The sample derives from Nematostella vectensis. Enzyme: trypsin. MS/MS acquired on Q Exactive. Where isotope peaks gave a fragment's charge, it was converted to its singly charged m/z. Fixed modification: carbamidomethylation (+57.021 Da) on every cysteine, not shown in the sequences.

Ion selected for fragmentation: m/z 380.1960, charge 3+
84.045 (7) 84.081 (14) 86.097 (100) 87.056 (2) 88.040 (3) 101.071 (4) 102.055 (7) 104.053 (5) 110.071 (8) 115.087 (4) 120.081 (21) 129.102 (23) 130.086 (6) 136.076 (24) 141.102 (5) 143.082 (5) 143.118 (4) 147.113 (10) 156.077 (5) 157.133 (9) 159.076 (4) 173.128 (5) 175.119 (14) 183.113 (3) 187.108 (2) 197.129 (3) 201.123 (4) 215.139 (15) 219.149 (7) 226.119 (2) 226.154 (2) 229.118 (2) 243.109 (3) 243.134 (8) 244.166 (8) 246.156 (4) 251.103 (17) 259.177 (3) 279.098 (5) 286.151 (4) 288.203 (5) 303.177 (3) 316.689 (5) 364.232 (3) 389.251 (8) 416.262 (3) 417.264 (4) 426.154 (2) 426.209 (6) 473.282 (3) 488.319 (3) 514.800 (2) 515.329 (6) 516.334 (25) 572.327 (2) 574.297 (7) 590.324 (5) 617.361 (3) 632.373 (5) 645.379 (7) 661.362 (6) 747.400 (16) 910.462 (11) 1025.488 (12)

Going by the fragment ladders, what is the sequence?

Precursor m/z 380.1960 at 3+ works out to 1137.566 Da neutral mass.

y fragments, read from the C-terminus, starting with one water and one proton (19.018):
y1 175.119: +156.101 = R
y2 288.203: +113.084 = L/I
y3 389.251: +101.048 = T
y5 632.373: +243.122 = possibly D + K, or R + S (order not shown)
y6 747.400: +115.027 = D
y7 910.462: +163.062 = Y
y8 1025.488: +115.026 = D
Step from the final y ion to the whole peptide (MH+): 113.09 = L/I

That gives LDYD{243.122}TLR; these steps do not settle the rest. Read L as L or I.

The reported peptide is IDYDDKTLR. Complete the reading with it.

- DK: calculated 243.122, observed 243.122
The peptide's calculated mass is 1137.567 Da.

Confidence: almost certain, 99%
Fragment annotation: immonium K-NH3 84.08, immonium L/I 86.10, immonium D 88.04, immonium Y 136.08, y1 175.12, a2 201.12, b2 229.12, y4^2 259.18, y2 288.20, y5^2 316.69, y3 389.25, y5 632.37, y6 747.40, y7 910.46, y8 1025.49